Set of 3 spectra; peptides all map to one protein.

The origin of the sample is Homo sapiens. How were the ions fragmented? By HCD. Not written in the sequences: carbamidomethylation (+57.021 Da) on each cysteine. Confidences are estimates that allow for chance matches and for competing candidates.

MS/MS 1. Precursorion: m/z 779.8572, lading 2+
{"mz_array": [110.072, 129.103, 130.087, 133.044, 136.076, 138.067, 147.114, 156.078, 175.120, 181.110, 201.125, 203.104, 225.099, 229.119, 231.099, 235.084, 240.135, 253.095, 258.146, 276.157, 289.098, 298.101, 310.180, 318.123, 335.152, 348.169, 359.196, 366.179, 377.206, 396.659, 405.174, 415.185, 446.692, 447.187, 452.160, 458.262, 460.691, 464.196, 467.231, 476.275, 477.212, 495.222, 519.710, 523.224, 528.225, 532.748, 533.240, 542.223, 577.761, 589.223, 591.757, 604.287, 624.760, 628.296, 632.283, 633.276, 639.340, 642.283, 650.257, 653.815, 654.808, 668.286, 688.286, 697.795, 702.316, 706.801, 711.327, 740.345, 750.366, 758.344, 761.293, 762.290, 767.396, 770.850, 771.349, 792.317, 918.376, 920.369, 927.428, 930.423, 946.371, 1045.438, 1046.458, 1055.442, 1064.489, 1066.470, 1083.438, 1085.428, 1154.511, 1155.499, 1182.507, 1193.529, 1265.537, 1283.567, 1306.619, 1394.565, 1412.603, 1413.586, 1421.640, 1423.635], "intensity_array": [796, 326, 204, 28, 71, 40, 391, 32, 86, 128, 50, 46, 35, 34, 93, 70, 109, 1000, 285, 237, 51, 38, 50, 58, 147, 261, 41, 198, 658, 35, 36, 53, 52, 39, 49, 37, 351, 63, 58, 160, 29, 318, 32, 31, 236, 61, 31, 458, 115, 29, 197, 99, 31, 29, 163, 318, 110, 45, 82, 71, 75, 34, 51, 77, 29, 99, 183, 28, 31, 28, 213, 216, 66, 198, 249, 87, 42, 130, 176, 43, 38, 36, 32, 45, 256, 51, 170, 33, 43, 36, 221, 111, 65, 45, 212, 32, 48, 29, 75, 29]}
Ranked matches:
1. HDLEHCQYVTEK [0.99]
Peak assignments: 110.072 [Imm-H], 129.103 [y1-H2O+], 130.087 [y1-NH3+], 133.044 [Imm-C(cam)], 136.076 [Imm-Y], 147.114 [y1+], 201.125 [int(VT)], 203.104 [int(TE-CO)], 225.099 [a2+], 229.119 [int(DL)], 231.099 [int(TE)], 235.084 [b2-H2O+], 253.095 [b2+], 258.146 [y2-H2O+], 276.157 [y2+], 289.098 [int(CQ)], 298.101 [int(HC)], 348.169 [b3-H2O+], 359.196 [y3-H2O+], 366.179 [b3+], 377.206 [y3+], 396.659 [b6++], 452.160 [int(CQY)], 458.262 [y4-H2O+], 460.691 [b7++], 467.231 [a4+], 476.275 [y4+], 477.212 [b4-H2O+], 495.222 [b4+], 532.748 [y8++], 542.223 [b8++], 589.223 [int(HCQY)], 591.757 [b9++], 604.287 [a5+], 632.283 [b5+], 633.276 [b10-H2O++], 639.340 [y5+], 642.283 [b10++], 653.815 [y10++], 697.795 [b11-H2O++], 702.316 [y11-H2O++], 706.801 [b11++], 711.327 [y11++], 750.366 [y6-NH3+], 767.396 [y6+], 770.850 [precursor-H2O++], 771.349 [precursor-NH3++], 792.317 [b6+], 920.369 [b7+], 927.428 [y7+], 1055.442 [a8+], 1064.489 [y8+], 1083.438 [b8+], 1154.511 [a9+], 1182.507 [b9+], 1193.529 [y9+], 1265.537 [b10-H2O+], 1283.567 [b10+], 1306.619 [y10+], 1412.603 [b11+], 1421.640 [y11+]

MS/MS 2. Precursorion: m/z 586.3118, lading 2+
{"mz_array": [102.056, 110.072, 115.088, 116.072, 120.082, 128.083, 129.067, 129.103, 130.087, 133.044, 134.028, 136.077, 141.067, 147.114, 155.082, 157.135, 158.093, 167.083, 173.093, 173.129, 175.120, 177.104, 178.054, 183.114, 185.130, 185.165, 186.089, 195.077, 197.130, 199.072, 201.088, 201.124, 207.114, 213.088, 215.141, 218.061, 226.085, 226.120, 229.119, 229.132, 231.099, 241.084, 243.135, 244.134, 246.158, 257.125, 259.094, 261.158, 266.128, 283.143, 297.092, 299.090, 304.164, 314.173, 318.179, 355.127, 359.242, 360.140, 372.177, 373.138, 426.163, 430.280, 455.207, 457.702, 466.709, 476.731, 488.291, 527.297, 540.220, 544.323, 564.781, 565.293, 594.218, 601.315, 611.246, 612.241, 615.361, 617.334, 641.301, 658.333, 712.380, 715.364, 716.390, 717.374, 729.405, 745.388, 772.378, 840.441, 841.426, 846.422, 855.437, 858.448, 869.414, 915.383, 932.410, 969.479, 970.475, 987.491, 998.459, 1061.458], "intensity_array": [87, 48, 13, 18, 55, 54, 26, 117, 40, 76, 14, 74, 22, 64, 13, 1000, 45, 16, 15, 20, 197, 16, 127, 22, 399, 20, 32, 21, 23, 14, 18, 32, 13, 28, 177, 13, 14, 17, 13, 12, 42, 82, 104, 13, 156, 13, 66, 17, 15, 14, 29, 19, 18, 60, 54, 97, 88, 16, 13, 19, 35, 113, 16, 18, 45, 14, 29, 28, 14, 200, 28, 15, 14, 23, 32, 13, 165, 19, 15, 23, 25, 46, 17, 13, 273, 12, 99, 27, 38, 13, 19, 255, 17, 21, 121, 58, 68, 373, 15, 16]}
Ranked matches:
1. AIQ(deam)ENANALAR [0.99]
Peak assignments: 102.056 [Imm-E], 157.135 [a2+], 158.093 [y1-NH3+], 175.120 [y1+], 185.130 [b2+], 186.089 [int(NA)], 215.141 [int(IQ(deam)-CO)], 229.132 [y2-NH3+], 231.099 [int(Q(deam)E-CO)], 241.084 [int(Q(deam)E-H2O)], 243.135 [int(IQ(deam))], 246.158 [y2+], 257.125 [int(ANA)], 259.094 [int(Q(deam)E)], 314.173 [b3+], 355.127 [int(Q(deam)EN-H2O)], 359.242 [y3+], 372.177 [int(IQ(deam)E)], 373.138 [int(Q(deam)EN)], 430.280 [y4+], 527.297 [y5-NH3+], 544.323 [y5+], 615.361 [y6+], 712.380 [y7-NH3+], 729.405 [y7+], 840.441 [y8-H2O+], 841.426 [y8-NH3+], 858.448 [y8+], 969.479 [y9-H2O+], 970.475 [y9-H2O+ 13C], 987.491 [y9+]

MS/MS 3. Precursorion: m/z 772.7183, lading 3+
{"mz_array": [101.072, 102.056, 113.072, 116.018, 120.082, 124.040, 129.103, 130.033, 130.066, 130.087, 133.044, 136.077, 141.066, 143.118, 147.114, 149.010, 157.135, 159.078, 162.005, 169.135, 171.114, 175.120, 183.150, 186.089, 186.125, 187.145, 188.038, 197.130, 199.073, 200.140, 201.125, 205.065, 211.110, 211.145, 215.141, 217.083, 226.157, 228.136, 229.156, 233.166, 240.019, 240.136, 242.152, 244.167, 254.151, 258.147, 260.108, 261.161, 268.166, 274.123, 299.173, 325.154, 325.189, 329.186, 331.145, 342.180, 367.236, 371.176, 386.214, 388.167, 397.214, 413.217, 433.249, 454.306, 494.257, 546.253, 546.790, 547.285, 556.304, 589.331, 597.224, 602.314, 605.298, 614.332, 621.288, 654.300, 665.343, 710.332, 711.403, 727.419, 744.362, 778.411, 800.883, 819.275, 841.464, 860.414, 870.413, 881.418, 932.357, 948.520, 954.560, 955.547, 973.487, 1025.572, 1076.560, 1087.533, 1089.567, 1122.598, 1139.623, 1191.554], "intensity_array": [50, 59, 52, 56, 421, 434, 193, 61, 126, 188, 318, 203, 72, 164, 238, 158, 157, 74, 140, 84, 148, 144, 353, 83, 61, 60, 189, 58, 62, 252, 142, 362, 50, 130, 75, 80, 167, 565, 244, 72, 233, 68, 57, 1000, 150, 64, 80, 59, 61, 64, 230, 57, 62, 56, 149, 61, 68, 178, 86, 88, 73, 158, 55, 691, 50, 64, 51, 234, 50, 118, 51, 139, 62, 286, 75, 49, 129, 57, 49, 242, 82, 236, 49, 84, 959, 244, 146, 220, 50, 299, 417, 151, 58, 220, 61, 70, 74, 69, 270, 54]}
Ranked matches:
1. GM(ox)SEEDATLNLNAINLCPLPK [0.99]
Peak assignments: 102.056 [Imm-E], 129.103 [y1-H2O+], 130.087 [y1-NH3+], 133.044 [Imm-C(cam)], 141.066 [b2-CH4SO+], 147.114 [y1+], 205.065 [b2+], 226.157 [y2-H2O+], 244.167 [y2+], 299.173 [int(LNA)], 329.186 [int(TLN)], 342.180 [int(NLN)], 371.176 [int(LCP)], 388.167 [int(NLC)], 413.217 [int(NLNA)], 454.306 [y4+], 614.332 [y5+], 727.419 [y6+], 819.275 [b8-H2O+], 841.464 [y7+], 932.357 [b9-H2O+], 954.560 [y8+], 1025.572 [y9+], 1122.598 [y10-NH3+], 1139.623 [y10+]

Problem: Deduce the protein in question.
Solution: Fructose-bisphosphate aldolase B (ALDOB, P05062).

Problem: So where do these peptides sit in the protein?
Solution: AIQENANALAR (163-173), HDLEHCQYVTEK (197-208), GMSEEDATLNLNAINLCPLPK (274-294).

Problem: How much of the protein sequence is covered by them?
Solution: 12% coverage, from 44 of 364 residues.